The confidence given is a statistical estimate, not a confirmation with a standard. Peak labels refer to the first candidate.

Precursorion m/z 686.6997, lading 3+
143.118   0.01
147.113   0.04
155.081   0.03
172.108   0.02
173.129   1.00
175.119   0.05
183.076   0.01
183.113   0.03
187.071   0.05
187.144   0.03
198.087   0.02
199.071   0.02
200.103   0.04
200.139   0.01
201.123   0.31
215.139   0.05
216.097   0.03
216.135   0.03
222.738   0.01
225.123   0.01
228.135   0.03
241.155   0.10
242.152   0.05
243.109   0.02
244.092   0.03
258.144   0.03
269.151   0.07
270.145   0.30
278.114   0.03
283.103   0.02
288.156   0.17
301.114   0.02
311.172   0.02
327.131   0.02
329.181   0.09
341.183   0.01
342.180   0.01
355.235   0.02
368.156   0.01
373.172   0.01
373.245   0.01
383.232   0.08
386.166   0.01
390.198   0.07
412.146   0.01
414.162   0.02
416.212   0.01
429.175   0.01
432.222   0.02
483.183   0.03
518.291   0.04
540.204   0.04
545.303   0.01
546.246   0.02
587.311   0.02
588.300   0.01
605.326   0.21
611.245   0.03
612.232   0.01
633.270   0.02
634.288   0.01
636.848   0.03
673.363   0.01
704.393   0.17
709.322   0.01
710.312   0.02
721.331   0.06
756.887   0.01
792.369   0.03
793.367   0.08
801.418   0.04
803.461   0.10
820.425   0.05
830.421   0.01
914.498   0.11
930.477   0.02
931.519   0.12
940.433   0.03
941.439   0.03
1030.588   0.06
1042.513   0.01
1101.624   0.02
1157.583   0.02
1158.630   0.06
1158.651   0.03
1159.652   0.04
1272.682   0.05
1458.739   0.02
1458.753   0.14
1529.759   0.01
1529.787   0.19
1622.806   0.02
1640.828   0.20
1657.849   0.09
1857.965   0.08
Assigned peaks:
- a2, 173.129
- b2, 201.123
- b3-H2O, 270.145
- y5, 605.326
- y16-NH3, 1640.828
- y15, 1529.787
- b3, 288.156
- y6, 704.393
- y14, 1458.753
- y8, 931.519
- y8-NH3, 914.498
- y7, 803.461
- y16, 1657.849
- int SIQ, 329.181
- y18, 1857.965
- b4-H2O, 383.232
- y3, 390.198
- y9, 1030.588
- y12, 1272.682
- int IQ, 242.152
- y16-H2O^2, 820.425
- int GE, 187.071
- y1, 147.113
- int QA, 200.103
- y4, 518.291
- y11, 1158.651
- b10-NH3 13C, 941.439
- int VQ, 228.135
- y12^2, 636.848
- int SK, 216.135
- b10-NH3, 940.433
- int EN-CO, 216.097
- int EN, 244.092
- b2-H2O, 183.113
- y2-H2O, 258.144
- y10, 1101.624
- y5-H2O, 587.311
- int GEN, 301.114
- int QA-CO, 172.108
- int GEN-H2O, 283.103
- int SIQ-H2O, 311.172
- int NGA, 243.109
- y3-NH3, 373.172
- int VQ-CO, 200.139
- int QAGE, 386.166
- y15-NH3^2, 756.887
- y5-NH3, 588.300
Best match: SISIQAGENGAVQVVSKNEK (prob. 99%)
PTMs: none
Chemical formula: C86H148N26O32
Calculated mass: 2057.0753 Da
Precursor mass error: +1.0 ppm
Cleavages seen: 16 of 19
Source protein: Ribosomal eL28/Mak16 domain-containing protein (BJF96_g4611, A0A2J8DQP3)
Protein's organism: Verticillium dahliae
Order not shown by the fragments: S1-I2, G7-E8, N18-E19

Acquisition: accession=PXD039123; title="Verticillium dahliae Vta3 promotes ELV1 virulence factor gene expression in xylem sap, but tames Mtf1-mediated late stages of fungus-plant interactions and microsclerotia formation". Species: Verticillium dahliae JR2. Sample conditions: strain: JR2; material: mycelium; medium: potato dextrose medium; time: 5 days growth; extract: GFP-Trap pull-down eluate. The sample was digested using trypsin. Mass spectrometer: Q Exactive HF. Peaks come from MaxQuant's processed lists, in which most multiply charged fragments are given as 1+.